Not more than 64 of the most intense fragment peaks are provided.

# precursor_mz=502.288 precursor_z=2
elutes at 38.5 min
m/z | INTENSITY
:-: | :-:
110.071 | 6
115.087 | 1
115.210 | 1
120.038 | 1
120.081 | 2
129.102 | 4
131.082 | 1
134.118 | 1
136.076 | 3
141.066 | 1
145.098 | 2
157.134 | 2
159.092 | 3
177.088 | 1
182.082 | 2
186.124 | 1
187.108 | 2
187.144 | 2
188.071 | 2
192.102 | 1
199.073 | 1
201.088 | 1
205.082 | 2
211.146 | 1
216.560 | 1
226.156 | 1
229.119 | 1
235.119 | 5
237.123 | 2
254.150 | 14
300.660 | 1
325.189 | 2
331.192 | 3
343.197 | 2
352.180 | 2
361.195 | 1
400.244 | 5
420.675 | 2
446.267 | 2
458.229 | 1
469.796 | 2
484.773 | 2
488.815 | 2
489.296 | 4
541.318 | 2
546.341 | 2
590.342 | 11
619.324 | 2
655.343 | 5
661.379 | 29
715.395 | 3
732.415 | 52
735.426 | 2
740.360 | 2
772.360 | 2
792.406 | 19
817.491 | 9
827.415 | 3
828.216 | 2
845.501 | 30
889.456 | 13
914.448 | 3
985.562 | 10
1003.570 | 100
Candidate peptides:
1. GTLAATKRW 99%
Backbone bonds with an ion: 7 of 8
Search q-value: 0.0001
Taxon: Homo sapiens
Fragment matches: {"a2": 131.082, "b2-H2O": 141.066, "Imm-W": 159.092, "b3-H2O": 254.150, "b4-H2O": 325.189, "y5++": 331.192, "b4": 343.197, "y2": 361.195, "b8++": 400.244, "y3": 489.296, "y4": 590.342, "y5": 661.379, "y6-NH3": 715.395, "y6": 732.415, "y7": 845.501, "precursor": 1003.570}

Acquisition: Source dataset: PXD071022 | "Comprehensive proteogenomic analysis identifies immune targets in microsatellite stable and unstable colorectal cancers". Sample species: Homo sapiens. Experimental condition: material: primary tumor tissue (colon); clinical group: colorectal adenocarcinoma; extract: HLA class I peptides (W6/32 immunoprecipitation). Digestion protocol: none (no protease). Instrument: Orbitrap Ascend.